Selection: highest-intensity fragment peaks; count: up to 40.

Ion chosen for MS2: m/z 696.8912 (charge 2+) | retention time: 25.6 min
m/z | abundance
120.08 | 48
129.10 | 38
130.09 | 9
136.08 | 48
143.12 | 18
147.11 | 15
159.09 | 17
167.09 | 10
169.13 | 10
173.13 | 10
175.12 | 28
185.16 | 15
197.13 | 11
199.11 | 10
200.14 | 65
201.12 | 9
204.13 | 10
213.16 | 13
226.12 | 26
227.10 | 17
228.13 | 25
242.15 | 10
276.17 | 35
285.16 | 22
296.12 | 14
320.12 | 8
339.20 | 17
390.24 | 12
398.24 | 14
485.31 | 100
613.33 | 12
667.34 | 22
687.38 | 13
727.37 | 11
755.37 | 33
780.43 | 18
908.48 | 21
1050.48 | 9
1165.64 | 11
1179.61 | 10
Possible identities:
* (cam)-GLGLEYTVISVGK	70%
Fragment matches: 129.10 = y1-H2O, 130.09 = y1-NH3, 136.08 = immonium Y, 147.11 = y1, 200.14 = a2, 204.13 = y2, 228.13 = b2, 285.16 = b3, 390.24 = y4, 398.24 = b4, 485.31 = y5-H2O, 1165.64 = y11

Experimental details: Material from Arabidopsis thaliana was analysed. Recorded for this sample: material: anthers; time: flower stage 12-15; extract: immunoprecipitate. The protease used was trypsin. Fragmentation was carried out by HCD, with LTQ as the instrument.